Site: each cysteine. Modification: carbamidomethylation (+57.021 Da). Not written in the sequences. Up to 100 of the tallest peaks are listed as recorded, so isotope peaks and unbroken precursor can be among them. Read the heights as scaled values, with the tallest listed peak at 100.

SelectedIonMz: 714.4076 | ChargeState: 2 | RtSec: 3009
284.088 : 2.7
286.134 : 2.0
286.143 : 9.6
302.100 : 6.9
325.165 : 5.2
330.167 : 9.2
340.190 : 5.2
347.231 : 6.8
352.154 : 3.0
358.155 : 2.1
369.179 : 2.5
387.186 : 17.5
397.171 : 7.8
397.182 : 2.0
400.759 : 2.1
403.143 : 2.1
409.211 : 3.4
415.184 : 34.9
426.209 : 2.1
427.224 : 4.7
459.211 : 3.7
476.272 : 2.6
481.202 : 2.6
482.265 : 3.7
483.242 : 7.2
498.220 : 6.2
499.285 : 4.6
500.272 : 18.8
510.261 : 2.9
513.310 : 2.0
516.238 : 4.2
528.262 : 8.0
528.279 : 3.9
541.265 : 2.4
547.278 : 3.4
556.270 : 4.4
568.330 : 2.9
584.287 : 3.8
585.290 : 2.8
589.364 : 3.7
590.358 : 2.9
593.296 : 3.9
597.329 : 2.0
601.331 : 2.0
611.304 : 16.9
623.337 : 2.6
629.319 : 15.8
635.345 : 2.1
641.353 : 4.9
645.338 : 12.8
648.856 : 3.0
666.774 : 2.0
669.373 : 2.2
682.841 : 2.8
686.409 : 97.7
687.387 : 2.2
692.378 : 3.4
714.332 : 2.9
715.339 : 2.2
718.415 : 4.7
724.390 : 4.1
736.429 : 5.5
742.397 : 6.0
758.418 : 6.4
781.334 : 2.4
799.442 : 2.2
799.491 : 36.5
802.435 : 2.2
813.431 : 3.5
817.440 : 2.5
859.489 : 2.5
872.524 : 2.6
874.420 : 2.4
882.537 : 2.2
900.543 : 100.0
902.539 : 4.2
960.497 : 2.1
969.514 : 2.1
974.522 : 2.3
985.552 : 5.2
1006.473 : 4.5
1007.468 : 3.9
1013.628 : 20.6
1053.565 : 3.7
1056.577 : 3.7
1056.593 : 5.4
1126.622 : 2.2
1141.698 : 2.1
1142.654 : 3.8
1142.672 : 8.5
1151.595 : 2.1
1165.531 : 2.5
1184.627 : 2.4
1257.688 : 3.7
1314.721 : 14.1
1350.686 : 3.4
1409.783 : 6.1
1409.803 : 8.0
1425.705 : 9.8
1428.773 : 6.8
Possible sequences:
#1 IGDEITLPLESIK (confidence 99%)
Modifications: none; Molecular formula: C64H110N14O22; Error: +6.1 ppm; Bond coverage: 10 of 12; Order not fixed by the main ion series: S11-K13
Peaks accounted for: 284.09 GDE-H2O internal | 286.14 b3 | 302.10 GDE internal | 330.17 LES internal | 340.19 PLE internal | 347.23 y3 | 387.19 a4 | 397.17 b4-H2O | 415.18 b4 | 427.22 PLES internal | 459.21 DEIT internal | 476.27 y4 | 500.27 a5 | 510.26 b5-H2O | 528.26 b5 | 589.36 y5 | 611.30 b6-H2O | 629.32 b6 | 648.86 y12-H2O²⁺ | 669.37 y6-NH3 | 686.41 y6 | 724.39 b7-H2O | 742.40 b7 | 799.49 y7 | 882.54 y8-H2O | 900.54 y8 | 1013.63 y9 | 1142.67 y10 | 1257.69 y11 | 1314.72 y12

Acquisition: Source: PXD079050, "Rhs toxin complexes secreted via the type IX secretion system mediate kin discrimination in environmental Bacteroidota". The sample analysed here came from Chryseobacterium nematophagum. Recorded for this sample: material: culture supernatant (secreted proteins); time: overnight culture; extract: TCA precipitation. The enzyme used for digestion was trypsin. Mass spectrometer: timsTOF HT.